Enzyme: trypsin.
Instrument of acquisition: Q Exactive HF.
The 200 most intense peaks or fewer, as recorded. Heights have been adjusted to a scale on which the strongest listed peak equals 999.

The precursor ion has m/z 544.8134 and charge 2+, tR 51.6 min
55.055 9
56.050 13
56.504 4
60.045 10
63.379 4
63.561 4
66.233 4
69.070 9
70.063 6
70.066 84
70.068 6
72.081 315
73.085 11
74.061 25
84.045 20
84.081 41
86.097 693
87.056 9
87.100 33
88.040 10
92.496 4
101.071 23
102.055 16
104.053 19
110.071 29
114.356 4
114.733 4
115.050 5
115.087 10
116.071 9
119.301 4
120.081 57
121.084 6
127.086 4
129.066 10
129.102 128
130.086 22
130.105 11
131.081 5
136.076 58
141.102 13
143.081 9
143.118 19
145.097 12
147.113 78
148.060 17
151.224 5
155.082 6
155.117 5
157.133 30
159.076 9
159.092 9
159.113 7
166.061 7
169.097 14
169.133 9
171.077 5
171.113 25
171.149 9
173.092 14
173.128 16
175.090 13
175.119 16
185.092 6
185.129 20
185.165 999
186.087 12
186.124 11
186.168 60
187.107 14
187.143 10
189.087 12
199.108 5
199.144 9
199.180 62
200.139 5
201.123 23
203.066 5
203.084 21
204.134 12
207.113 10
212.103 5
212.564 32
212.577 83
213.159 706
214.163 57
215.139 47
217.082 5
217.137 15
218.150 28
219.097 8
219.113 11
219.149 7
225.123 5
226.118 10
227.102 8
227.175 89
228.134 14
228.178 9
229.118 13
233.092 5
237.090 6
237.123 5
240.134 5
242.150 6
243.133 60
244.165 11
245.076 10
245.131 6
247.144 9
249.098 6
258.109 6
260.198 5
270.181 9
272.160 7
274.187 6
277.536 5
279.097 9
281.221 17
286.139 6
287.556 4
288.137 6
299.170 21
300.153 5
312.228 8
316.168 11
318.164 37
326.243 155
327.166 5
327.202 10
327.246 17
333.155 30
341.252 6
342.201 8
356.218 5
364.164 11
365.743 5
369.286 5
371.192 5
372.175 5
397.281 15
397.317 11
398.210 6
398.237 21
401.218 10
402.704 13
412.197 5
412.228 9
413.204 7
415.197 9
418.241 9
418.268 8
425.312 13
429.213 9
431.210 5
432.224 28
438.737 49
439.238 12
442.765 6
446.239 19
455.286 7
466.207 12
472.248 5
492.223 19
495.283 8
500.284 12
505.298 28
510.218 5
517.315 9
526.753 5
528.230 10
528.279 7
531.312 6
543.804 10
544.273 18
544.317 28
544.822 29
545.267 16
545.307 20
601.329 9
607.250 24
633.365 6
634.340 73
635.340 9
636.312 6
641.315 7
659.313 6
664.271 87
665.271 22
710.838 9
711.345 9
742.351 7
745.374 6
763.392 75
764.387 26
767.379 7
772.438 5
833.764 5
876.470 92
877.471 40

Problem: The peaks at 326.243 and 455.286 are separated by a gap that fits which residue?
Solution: Difference 129.043, in line with glutamate (E) (residue mass 129.043).

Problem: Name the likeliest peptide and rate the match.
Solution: VIIEESSIAK
Posterior probability: 99%

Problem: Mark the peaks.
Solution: 185.165 [a2]; 213.159 [b2]; 86.097 [immonium L/I]; 72.081 [immonium V]; 326.243 [b3]; 129.102 [y1-H2O]; 876.470 [y8]; 227.175 [int. II]; 147.113 [y1]; 634.340 [y6]; 199.180 [int. II-CO]; 186.168 [a2 iso1]; 243.133 [int. IE]; 214.163 [b2 iso1]; 438.737 [y8 2+]; 215.139 [int. IE-CO]; 84.081 [immonium K-NH3]; 877.471 [y8 iso1]; 87.100 [immonium L/I iso1]; 157.133 [int. IA-CO]; 505.298 [y5]; 218.150 [y2]; 201.123 [y2-NH3]; 130.086 [y1-NH3]; 185.129 [int. IA]; 84.045 [immonium E-H2O]; 327.246 [b3 iso1]; 102.055 [immonium E]; 189.087 [int. ES-CO]; 439.238 [y8 2+ iso1]; 130.105 [y1-H2O iso1]; 73.085 [immonium V iso1]; 60.045 [immonium S]; 228.178 [int. II iso1]; 635.340 [y6 iso1]; 495.283 [y9 2+]; 418.268 [y4]; 272.160 [int. SIA]; 455.286 [b4]; 745.374 [y7-H2O]; 200.139 [y2-H2O]; 372.175 [int. IEE]; 217.082 [int. ES]; 225.123 [int. IE-H2O]; 356.218 [int. IIE]

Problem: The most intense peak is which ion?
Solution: At m/z 185.165: a2, corresponding to the first 2 residues (VI), charge 1+, minus CO.

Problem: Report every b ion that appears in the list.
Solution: b2, b3 and b4.